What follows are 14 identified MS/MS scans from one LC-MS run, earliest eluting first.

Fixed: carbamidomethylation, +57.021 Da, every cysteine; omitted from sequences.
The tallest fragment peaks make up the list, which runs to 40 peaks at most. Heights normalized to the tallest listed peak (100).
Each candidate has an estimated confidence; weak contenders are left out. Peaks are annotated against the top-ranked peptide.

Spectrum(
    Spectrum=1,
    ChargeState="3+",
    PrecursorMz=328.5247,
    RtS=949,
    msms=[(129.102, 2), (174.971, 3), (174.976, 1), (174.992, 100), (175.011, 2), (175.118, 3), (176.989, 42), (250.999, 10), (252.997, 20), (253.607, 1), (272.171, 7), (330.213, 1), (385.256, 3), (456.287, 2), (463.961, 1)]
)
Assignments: 175.12 y(1); 272.17 y(2); 385.26 y(3); 456.29 y(4)
Matches:
- KSPQSALPR	probable, 90%

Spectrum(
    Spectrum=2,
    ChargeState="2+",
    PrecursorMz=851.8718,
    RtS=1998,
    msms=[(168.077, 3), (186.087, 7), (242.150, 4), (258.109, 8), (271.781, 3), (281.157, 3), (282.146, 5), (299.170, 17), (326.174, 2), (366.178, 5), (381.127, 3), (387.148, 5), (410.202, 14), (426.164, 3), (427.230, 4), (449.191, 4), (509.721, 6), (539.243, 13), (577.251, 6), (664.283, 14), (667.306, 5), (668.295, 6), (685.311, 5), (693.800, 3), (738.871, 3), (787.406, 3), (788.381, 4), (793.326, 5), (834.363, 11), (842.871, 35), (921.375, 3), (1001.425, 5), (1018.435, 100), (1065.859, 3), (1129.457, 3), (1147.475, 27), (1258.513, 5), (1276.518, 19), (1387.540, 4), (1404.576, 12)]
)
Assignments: 168.08 b(2)-H2O; 186.09 b(2); 242.15 internal LQ; 258.11 internal QE; 281.16 b(3)-H2O; 282.15 b(3)-NH3; 299.17 b(3); 387.15 internal QEE; 410.20 b(4)-NH3; 427.23 b(4); 449.19 y(3); 509.72 y(8)(2+); 539.24 b(5)-NH3; 577.25 y(4); 664.28 y(5); 667.31 b(6)-H2O; 685.31 b(6); 793.33 y(6); 842.87 precursor-H2O(2+); 921.38 y(7); 1018.44 y(8); 1129.46 y(9)-H2O; 1147.48 y(9); 1258.51 y(10)-H2O; 1276.52 y(10); 1387.54 y(11)-NH3; 1404.58 y(11)
Matches:
- QGLQEEPQESQCNR	confident, 99%

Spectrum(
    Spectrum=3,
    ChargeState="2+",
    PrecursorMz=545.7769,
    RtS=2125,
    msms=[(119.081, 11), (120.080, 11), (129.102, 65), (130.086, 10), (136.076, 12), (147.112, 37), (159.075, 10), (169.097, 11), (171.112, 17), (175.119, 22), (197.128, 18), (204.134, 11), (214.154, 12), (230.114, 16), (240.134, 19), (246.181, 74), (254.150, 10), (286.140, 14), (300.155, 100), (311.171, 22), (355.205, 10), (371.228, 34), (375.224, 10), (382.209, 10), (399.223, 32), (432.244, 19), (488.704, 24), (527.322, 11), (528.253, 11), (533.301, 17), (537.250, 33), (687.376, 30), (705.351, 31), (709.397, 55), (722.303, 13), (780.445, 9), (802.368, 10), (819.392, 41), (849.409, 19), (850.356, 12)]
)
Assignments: 159.08 b(2); 175.12 y(1); 254.15 b(3)-H2O; 533.30 y(5); 705.35 y(7); 802.37 y(8)-NH3; 819.39 y(8)
Matches:
- ASLNGDSSIAR	confident, 99%

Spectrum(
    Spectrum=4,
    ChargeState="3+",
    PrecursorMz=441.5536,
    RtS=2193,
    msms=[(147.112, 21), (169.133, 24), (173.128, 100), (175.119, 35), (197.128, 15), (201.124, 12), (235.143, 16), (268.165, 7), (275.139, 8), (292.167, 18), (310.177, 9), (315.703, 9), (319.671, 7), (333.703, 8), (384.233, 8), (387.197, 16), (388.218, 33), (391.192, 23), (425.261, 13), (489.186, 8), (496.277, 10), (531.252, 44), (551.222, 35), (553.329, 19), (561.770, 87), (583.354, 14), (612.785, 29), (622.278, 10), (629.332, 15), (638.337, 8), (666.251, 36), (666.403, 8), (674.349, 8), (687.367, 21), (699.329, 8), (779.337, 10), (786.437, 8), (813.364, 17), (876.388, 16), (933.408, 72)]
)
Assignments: 147.11 y(1); 173.13 a(2); 201.12 b(2); 292.17 y(2)-H2O; 310.18 y(2); 489.19 internal GCDR; 561.77 y(9)(2+)
Matches:
- SIGCDRPINYK	probable, 90%

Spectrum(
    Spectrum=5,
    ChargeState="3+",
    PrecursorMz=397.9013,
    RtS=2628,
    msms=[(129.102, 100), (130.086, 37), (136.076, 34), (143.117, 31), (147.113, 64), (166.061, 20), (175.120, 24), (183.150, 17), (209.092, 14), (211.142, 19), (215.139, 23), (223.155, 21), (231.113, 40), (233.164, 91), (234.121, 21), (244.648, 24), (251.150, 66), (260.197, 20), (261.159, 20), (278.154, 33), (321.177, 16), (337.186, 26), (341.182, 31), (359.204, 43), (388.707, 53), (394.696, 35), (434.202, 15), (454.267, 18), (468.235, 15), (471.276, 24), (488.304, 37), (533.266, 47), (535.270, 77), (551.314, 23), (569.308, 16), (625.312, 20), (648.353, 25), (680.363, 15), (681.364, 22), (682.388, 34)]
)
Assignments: 129.10 y(1)-H2O; 130.09 y(1)-NH3; 147.11 y(1); 223.16 a(2); 244.65 y(4)(2+); 251.15 b(2); 278.15 y(2); 341.18 internal PDK; 454.27 internal PDKI; 471.28 y(8)(2+)
Matches:
- LHPDKIPIMK	probable, 90%

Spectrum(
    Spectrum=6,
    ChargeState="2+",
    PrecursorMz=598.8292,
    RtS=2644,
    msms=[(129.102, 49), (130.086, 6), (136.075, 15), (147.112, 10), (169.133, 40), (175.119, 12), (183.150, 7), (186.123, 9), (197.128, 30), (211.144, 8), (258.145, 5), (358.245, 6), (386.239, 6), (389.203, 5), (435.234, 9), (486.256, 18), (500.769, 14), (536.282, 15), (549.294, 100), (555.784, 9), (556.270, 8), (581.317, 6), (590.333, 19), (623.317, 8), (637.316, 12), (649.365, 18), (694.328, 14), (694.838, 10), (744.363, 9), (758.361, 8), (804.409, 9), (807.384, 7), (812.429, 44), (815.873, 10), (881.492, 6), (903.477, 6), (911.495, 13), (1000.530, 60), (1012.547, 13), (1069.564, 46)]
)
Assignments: 129.10 y(1)-H2O; 130.09 y(1)-NH3; 147.11 y(1); 169.13 a(2); 197.13 b(2); 258.15 y(2)-NH3; 500.77 y(9)(2+); 549.29 y(10)(2+); 804.41 y(7); 903.48 y(8); 1000.53 y(9)
Matches:
- VPPVEETVAQK	confident, 99%

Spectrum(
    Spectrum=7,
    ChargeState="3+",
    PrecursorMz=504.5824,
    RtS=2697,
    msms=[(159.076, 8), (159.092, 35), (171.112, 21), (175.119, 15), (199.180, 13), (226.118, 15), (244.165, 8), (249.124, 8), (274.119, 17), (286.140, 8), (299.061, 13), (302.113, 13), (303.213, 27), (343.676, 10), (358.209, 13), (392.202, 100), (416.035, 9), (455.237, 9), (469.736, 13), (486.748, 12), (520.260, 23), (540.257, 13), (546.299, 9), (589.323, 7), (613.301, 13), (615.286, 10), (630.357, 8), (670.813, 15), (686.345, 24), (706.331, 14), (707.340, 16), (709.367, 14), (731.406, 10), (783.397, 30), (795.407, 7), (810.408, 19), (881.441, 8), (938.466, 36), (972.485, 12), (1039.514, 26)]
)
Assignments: 159.08 internal TG; 159.09 immonium W; 171.11 b(2); 175.12 y(1); 274.12 internal DW-CO; 286.14 b(3); 302.11 internal DW; 303.21 y(2); 469.74 y(8)(2+); 520.26 y(9)(2+); 546.30 y(4); 613.30 y(10)(2+); 670.81 y(11)(2+); 706.33 y(12)(2+); 709.37 y(5); 810.41 y(6); 881.44 y(7); 938.47 y(8); 1039.51 y(9)
Matches:
- VADWTGATYQDKR as its M+1 isotope	probable, 90%

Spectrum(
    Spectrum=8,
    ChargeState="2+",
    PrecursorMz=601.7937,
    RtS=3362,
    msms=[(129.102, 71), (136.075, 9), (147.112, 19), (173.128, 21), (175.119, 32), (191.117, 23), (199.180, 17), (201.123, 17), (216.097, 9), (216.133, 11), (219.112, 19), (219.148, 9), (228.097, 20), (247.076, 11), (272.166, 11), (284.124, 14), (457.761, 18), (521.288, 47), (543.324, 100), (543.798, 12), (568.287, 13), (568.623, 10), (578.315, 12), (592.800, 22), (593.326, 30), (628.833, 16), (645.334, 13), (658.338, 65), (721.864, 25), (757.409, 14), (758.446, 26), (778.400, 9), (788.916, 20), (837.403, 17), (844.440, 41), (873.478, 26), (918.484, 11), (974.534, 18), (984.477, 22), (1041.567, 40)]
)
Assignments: 129.10 y(1)-H2O; 147.11 y(1); 191.12 a(2); 219.11 b(2); 592.80 precursor-H2O(2+); 837.40 y(7); 984.48 y(8)
Matches:
- FAFNGEFKDK	probable, 90%

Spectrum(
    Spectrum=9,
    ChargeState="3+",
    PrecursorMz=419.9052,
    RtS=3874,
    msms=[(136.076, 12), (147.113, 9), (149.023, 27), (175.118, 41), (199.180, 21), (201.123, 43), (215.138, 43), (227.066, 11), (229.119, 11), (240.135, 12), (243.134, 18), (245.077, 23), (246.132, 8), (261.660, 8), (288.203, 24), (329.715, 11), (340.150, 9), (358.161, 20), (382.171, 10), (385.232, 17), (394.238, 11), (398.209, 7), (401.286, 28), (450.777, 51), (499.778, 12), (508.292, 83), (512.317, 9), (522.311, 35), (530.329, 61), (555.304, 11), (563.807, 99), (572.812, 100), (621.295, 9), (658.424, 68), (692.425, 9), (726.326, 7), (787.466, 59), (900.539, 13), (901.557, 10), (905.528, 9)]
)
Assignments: 175.12 y(1); 201.12 internal DL-CO; 215.14 a(2); 227.07 internal ED-H2O; 229.12 internal DL; 243.13 b(2); 245.08 internal ED; 288.20 y(2); 329.72 y(5)(2+); 340.15 b(3)-H2O; 358.16 b(3); 385.23 y(6)-H2O(2+); 394.24 y(6)(2+); 401.29 y(3); 450.78 y(7)(2+); 499.78 y(8)-NH3(2+); 508.29 y(8)(2+); 512.32 y(4)-H2O; 530.33 y(4); 563.81 y(9)-H2O(2+); 572.81 y(9)(2+); 658.42 y(5); 787.47 y(6)
Matches:
- IEDLEKEIIR	confident, 99%

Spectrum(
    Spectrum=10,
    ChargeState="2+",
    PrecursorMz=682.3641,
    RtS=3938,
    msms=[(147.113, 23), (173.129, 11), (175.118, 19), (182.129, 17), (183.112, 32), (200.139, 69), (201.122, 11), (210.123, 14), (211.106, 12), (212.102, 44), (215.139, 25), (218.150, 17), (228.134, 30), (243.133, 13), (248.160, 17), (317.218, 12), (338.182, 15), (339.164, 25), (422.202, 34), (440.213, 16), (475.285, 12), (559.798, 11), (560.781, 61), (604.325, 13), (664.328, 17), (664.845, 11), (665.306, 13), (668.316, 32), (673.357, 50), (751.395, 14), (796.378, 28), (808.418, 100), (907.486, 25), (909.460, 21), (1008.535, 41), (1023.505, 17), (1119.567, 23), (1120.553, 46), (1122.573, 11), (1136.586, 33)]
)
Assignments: 147.11 y(1); 173.13 internal TV-CO; 183.11 internal TV-H2O; 200.14 a(2); 201.12 internal TV; 210.12 b(2)-H2O; 211.11 b(2)-NH3; 215.14 internal IT; 228.13 b(2); 248.16 y(2); 338.18 b(3)-H2O; 339.16 b(3)-NH3; 440.21 b(4)-NH3; 475.29 y(4); 559.80 y(10)-H2O(2+); 604.33 y(5); 673.36 precursor-H2O(2+); 751.40 y(6); 808.42 y(7); 907.49 y(8); 1008.54 y(9); 1119.57 y(10)-NH3; 1136.59 y(10)
Matches:
- QVQTVGFENITK	confident, 99%
Looks chimeric with: LEPNLQAQMYR/2 at m/z 681.84, with 175.12 y(1); 243.13 b(2); 668.32 y(5); 796.38 y(6); 909.46 y(7); 1023.51 y(8); 1120.55 y(9)

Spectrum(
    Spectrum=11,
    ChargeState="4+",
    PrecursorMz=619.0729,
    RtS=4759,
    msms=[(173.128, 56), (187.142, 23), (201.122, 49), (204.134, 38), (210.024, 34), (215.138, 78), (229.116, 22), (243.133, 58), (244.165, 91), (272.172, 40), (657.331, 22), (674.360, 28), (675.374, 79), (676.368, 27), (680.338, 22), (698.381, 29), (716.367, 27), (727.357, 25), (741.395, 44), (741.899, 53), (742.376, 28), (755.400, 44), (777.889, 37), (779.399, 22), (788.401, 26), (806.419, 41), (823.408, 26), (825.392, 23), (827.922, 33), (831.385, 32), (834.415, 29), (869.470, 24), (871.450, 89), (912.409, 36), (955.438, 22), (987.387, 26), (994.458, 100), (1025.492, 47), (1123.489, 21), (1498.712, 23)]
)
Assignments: 657.33 b(11)(2+); 675.37 y(6); 742.38 b(13)(2+); 777.89 b(14)(2+); 788.40 y(7)-H2O; 806.42 y(7); 955.44 b(8)
Matches:
- ERPDVETQKTELGALMGTTLQR	probable, 90%

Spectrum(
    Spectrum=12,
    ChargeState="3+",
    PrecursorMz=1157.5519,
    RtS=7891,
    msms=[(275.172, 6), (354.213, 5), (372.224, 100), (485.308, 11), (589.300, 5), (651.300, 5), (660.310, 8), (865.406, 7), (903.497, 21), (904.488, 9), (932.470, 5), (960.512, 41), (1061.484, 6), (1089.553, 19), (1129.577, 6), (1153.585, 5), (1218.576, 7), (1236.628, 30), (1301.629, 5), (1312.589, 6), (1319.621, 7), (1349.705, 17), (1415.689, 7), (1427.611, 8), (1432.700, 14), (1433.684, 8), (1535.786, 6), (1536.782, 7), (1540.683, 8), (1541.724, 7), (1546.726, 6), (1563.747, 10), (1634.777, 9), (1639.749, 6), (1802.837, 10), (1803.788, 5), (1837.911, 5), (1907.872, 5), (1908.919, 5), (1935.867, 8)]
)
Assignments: 275.17 y(2); 354.21 y(3)-H2O; 372.22 y(3); 485.31 y(4); 651.30 b(12)-H2O(2+); 660.31 b(12)(2+); 903.50 y(8); 932.47 b(8); 960.51 y(9); 1061.48 b(19)(2+); 1089.55 y(10); 1218.58 b(11); 1236.63 y(11); 1319.62 b(12); 1349.71 y(12); 1415.69 b(13)-NH3; 1432.70 b(13); 1535.79 y(13); 1536.78 y(13) 13C; 1541.72 b(28)-NH3(2+); 1546.73 b(14)-NH3; 1563.75 b(14); 1634.78 b(15); 1907.87 a(18); 1935.87 b(18)
Matches:
- ALLDFKDENGDTIMAGDEWLFEGPGTYIPQK	confident, 99%

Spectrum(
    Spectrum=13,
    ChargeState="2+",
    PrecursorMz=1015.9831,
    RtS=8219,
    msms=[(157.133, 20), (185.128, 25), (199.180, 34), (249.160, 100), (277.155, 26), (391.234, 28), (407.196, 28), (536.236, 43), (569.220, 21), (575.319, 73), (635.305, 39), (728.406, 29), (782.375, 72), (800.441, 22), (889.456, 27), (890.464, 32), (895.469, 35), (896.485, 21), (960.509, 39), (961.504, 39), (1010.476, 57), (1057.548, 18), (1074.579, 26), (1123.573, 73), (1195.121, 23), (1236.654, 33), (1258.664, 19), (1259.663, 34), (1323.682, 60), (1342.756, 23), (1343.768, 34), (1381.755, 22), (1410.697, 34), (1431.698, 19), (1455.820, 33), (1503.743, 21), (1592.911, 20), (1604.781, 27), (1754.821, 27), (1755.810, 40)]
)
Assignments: 249.16 a(2); 277.16 b(2); 407.20 y(3); 536.24 y(4); 635.31 y(5); 782.38 y(6); 895.47 y(7); 1010.48 y(8); 1123.57 y(9); 1236.65 y(10); 1323.68 y(11); 1410.70 y(12); 1754.82 y(15); 1755.81 b(15)
Matches:
- LYDDNSSLLDIFVEMEK	confident, 99%

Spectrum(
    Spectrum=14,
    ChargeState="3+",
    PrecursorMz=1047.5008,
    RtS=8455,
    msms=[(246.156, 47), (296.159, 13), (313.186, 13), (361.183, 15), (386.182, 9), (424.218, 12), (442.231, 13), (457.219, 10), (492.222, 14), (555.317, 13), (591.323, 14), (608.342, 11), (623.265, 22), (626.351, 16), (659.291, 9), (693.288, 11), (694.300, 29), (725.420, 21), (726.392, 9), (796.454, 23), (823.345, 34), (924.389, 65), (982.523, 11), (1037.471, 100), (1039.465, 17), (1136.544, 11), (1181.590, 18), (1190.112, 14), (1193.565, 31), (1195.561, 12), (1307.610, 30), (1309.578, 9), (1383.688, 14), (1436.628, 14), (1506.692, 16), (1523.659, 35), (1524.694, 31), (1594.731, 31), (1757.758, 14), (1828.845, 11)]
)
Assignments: 246.16 y(2); 296.16 b(3)-H2O; 313.19 internal IAQ; 361.18 y(3); 386.18 internal AWQ; 424.22 b(4)-H2O; 442.23 b(4); 457.22 internal AWQA; 492.22 y(4); 555.32 b(5); 608.34 b(6)-H2O; 623.27 y(5); 626.35 b(6); 694.30 y(6); 725.42 b(7); 796.45 b(8); 823.35 y(7); 924.39 y(8); 982.52 b(9); 1037.47 y(9); 1136.54 y(10); 1193.57 y(11); 1307.61 y(12); 1383.69 b(13); 1436.63 y(13); 1523.66 y(14); 1594.73 y(15); 1757.76 y(16); 1828.85 y(17)
Matches:
- EIAQLAVAWQAMAYASENGVLTEAMMDAR	confident, 99%

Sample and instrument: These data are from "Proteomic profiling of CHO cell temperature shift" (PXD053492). This one is from Cricetulus griseus. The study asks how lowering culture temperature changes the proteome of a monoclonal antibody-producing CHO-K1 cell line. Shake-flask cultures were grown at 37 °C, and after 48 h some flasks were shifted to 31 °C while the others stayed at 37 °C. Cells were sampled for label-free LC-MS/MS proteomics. Recorded for this sample: strain: CHO-K1 (monoclonal antibody producing); material: cells; medium: SFM-II; treatment: 37 °C (no shift). Cleaved with trypsin. MS/MS on Orbitrap Eclipse, fragmentation by HCD.